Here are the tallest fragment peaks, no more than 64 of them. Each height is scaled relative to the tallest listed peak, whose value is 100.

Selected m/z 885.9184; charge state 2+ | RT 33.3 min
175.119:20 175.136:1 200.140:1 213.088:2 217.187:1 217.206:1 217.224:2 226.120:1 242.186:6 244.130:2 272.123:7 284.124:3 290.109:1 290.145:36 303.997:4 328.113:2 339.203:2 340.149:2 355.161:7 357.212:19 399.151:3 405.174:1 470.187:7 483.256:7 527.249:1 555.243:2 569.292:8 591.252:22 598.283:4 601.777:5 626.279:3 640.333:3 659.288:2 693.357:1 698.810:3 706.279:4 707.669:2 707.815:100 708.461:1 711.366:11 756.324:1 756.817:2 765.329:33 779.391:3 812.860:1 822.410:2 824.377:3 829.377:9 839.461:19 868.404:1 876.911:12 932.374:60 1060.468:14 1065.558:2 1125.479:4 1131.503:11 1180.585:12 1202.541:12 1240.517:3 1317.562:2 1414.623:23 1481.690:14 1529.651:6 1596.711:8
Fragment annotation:
175.12 → y_1
290.15 → y_2
405.17 → y_3
591.25 → y_4
706.28 → y_5
932.37 → y_7
1060.47 → y_8
1131.50 → y_9
1202.54 → y_10
601.78 → y_10++
1317.56 → y_11
659.29 → y_11++
1414.62 → y_12
707.82 → y_12++
1529.65 → y_13
765.33 → y_13++
829.38 → y_14++
242.19 → b_2
357.21 → b_3
569.29 → b_5
640.33 → b_6
711.37 → b_7
839.46 → b_8
1065.56 → b_10
1180.59 → b_11
1481.69 → b_13
1596.71 → b_14
698.81 → y_12-H2O++
756.32 → y_13-H2O++
756.82 → y_13-NH3++
339.20 → b_3-H2O
693.36 → b_7-H2O
876.91 → parent-H2O++
200.14 → internal AK
213.09 → internal DP
244.13 → internal KD
284.12 → internal PDA
328.11 → internal DPD
355.16 → internal PDAA
399.15 → internal DPDA
483.26 → internal PDAAK
Ranked matches:
#1 IKDPDAAKPEDWDDR (99%)
Elemental formula: C76H115N21O28
Theoretical neutral mass: 1769.8220 Da
Precursor mass error: +0.1 ppm
Share of listed intensity explained: 90%
Backbone bonds with an ion: 13 of 14
Source protein: Calreticulin (CALR, P52193)
Protein positions: 208-222
Measured neutral mass: 1769.822 Da

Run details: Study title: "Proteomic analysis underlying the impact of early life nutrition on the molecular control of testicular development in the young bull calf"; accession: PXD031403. Origin (species): Bos taurus. Sample details: material: testes parenchyma. The proteins underwent trypsin digestion. Instrument = Q Exactive; fragmentation = HCD.